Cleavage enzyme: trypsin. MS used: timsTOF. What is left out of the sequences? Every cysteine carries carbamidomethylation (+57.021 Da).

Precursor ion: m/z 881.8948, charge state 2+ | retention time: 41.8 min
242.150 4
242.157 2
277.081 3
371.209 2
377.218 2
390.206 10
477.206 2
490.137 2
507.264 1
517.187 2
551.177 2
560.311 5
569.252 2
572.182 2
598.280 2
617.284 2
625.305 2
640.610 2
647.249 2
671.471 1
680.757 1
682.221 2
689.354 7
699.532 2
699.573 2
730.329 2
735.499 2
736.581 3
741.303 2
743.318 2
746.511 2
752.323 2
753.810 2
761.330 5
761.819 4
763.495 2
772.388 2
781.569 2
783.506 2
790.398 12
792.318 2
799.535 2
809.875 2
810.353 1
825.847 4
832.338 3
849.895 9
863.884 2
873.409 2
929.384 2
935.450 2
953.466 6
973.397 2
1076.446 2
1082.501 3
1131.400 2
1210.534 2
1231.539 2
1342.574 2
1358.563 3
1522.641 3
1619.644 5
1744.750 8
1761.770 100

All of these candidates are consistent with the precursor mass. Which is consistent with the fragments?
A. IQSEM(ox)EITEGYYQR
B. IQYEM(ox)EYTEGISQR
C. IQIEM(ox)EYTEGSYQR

Answer: B
b and y ions matched in the spectrum: 2 for A, 10 for B and 3 for C.

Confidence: 0.99
Ions assigned:
790.398,y7
390.206,y3
849.895,p-CH4SO 2+
689.354,y6
953.466,y8
560.311,y5
761.330,y12 2+
242.150,b2
1082.501,y9
1358.563,y11
772.388,y7-H2O
752.323,y12-H2O 2+
617.284,b5-CH4SO
935.450,y8-H2O
973.397,b7
377.218,a3
792.318,b6-H2O